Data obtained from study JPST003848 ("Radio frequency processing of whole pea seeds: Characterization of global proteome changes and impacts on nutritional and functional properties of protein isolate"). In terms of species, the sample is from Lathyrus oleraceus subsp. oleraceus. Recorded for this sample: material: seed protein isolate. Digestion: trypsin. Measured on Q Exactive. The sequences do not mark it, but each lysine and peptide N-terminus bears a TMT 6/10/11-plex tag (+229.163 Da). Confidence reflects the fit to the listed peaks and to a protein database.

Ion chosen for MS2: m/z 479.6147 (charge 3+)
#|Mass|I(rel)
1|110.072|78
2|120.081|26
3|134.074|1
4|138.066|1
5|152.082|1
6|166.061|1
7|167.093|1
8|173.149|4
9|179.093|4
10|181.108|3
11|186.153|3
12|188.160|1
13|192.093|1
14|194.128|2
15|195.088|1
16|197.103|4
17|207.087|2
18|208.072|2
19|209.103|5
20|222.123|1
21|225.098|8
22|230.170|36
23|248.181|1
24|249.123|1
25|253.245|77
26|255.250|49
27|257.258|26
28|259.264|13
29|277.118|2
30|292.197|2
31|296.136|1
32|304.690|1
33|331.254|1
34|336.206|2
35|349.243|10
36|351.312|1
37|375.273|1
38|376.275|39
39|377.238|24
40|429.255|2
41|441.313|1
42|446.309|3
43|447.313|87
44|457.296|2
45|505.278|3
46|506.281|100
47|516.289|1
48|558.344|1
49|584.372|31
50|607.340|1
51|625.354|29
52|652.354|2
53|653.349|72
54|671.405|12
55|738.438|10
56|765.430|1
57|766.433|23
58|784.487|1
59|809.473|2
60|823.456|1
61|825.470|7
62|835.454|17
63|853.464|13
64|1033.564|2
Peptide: FEFLSHAK, confident
Molecular formula: C63[13C]8H107N13[15N]2O16
Bonds covered: 7 of 7
Source protein: 26S proteasome non-ATPase regulatory subunit 1 homolog (KIW84_070205, A0A9D4ZTB4)
Organism: Pisum sativum
Residues whose order the peaks leave open: none
Ions assigned:
y1	376.28
y2	447.31
y3	584.37
y4	671.41
y4^2	336.21
y5	784.49
b1	377.24
b2	506.28
b3	653.35
b4	766.43
b5	853.46
b5-H2O	835.45
a1	349.24
a3	625.35
a4	738.44
a5	825.47
int. HA-CO	181.11
int. SH-CO	197.10
int. SH-H2O	207.09
int. HA	209.10
int. SH	225.10
int. EF-CO	249.12
int. EF	277.12
int. SHA	296.14
immonium H	110.07
immonium F	120.08
whole tag	230.17